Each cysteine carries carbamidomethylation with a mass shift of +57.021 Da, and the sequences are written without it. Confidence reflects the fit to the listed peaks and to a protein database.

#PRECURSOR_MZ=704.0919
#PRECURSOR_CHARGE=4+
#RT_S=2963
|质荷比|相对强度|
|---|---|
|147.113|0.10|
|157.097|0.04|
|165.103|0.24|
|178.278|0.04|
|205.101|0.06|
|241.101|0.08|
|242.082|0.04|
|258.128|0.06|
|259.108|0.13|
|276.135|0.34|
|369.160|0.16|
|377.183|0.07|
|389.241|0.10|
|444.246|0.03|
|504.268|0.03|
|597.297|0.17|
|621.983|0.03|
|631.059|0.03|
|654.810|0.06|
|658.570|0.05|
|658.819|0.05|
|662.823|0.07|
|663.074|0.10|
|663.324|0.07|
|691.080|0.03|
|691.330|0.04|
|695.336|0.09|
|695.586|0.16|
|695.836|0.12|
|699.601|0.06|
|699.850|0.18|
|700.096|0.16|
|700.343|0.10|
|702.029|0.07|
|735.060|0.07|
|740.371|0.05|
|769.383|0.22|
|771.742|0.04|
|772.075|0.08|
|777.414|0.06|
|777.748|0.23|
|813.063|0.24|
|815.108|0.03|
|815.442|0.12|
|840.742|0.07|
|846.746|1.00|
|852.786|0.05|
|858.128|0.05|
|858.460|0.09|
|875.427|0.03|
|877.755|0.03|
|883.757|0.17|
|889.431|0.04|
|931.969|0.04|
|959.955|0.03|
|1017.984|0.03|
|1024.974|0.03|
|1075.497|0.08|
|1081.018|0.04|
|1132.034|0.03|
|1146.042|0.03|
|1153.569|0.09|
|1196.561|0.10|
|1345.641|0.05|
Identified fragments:
147.113  y1 +K
389.241  y3 +LE
504.268  y4 +D
597.297  y10++
654.810  y11++ +D
875.427  y15++
931.969  y16++ +I
702.029  y18+++ +QI
740.371  y19+++ +D
1153.569  y20++ +S
769.383  y20+++
813.063  y21+++ +M
889.431  y23+++ +QT
276.135  b2 +FQ
377.183  b3 +T
846.746  b22+++
258.128  b2-H2O
259.108  b2-NH3
Leading candidate: FQTMSDQIIGRIDDMSSRIDDLEK (confidence 99%)
Modified residues: none
Monoisotopic mass: 2812.3371 Da
Mass error: +0.5 ppm
Intensity explained: 44%
Bond coverage: 14 of 23
Protein match: Heat shock factor-binding protein 1 (HSBP1, O75506)
Position in protein: 27-50
Observed mass: 2812.338 Da
Order taken from the database: Q7-I8, G10-D13, M15-D20

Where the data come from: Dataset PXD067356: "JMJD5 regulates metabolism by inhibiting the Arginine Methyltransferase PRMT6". The study's record names Homo sapiens and Mus musculus. Conditions of this sample: genotype: JMJD5 wild type. The enzyme used for digestion was trypsin. Acquired on Orbitrap Fusion Lumos with HCD.